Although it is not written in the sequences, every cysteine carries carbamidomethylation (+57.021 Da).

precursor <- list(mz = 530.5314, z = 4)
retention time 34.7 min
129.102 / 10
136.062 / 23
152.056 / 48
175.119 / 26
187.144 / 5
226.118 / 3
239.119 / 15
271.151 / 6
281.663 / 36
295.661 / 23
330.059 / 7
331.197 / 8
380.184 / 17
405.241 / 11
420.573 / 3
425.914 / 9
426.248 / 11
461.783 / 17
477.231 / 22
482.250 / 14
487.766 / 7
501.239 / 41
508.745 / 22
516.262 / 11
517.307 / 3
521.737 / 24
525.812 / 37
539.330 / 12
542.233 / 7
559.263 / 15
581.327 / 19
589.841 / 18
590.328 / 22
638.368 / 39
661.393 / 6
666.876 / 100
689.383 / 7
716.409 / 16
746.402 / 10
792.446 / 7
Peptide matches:
  NRHS(ph)LVGPQQLGGRPAPVR	confident
Elemental formula: C87H148N33O27P; Theoretical neutral mass: 2118.0960 Da; Precursor error: +0.2 ppm; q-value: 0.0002; Organism: Homo sapiens; Precursor neutral mass: 2118.096 Da; Residues the ladder does not order: N1-R2, H3-L5, G12-R14, P15-V18
Interpreted peaks: 175.119 = y1, 539.330 = y5, 405.241 = y8 2+, 461.783 = y9 2+, 525.812 = y10 2+, 589.841 = y11 2+, 638.368 = y12 2+, 425.914 = y12 3+, 666.876 = y13 2+, 716.409 = y14 2+, 271.151 = b2, 792.446 = y8-NH3, 581.327 = y11-NH3 2+, 477.231 = b4-H3PO4, 239.119 = b4-H3PO4 2+, 295.661 = b5-H3PO4 2+, 689.383 = b6-H3PO4, 746.402 = b7-H3PO4, 226.118 = PQ internal, 426.248 = y12 3+ M+1

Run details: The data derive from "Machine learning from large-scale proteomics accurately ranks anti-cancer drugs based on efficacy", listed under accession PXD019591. The biological material was derived from Homo sapiens. Sample details: material: cancer cell line. enzyme=trypsin. MS/MS acquired on Q Exactive Plus.